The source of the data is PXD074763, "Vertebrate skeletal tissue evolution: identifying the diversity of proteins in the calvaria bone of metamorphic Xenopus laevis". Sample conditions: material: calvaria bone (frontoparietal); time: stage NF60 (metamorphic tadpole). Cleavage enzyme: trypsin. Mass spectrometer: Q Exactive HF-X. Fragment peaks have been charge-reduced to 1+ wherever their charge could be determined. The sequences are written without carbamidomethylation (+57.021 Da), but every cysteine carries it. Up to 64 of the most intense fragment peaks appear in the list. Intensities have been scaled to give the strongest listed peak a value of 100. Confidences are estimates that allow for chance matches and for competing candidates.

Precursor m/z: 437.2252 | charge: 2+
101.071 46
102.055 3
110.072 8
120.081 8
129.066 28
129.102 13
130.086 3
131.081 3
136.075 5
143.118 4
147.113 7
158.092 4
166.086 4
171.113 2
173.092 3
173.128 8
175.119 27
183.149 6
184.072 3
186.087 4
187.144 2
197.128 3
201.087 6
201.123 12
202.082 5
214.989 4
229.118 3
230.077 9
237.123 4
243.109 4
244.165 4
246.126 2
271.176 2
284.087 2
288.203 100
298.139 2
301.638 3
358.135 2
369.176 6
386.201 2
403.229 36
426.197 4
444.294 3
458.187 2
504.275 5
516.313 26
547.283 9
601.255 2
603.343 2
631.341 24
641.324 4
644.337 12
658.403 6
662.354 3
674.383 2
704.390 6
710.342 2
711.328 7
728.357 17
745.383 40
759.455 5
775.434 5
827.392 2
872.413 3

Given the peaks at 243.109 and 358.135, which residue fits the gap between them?
The step is 115.026; aspartate (D) has residue mass 115.027 and matches it.

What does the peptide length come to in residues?
8 residues.

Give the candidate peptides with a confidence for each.
GANDLDIR
Confidence in the match: 99%

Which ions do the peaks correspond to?
  101.071 a2
  129.066 b2
  158.092 y1-NH3
  175.119 y1
  186.087 internal AN
  201.123 internal DL-CO
  202.082 internal ND-CO
  229.118 internal DL
  230.077 internal ND
  243.109 b3
  271.176 y2-NH3
  288.203 y2
  358.135 b4
  386.201 y3-NH3
  403.229 y3
  458.187 internal NDLD
  516.313 y4
  631.341 y5
  728.357 y6-NH3
  745.383 y6

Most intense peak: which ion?
m/z: 288.203 | Ion: y2 | Description: the last 2 residues (IR), charge 1+

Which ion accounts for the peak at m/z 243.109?
The peak at m/z 243.109 belongs to b3, i.e. the first 3 residues (GAN), charge 1+.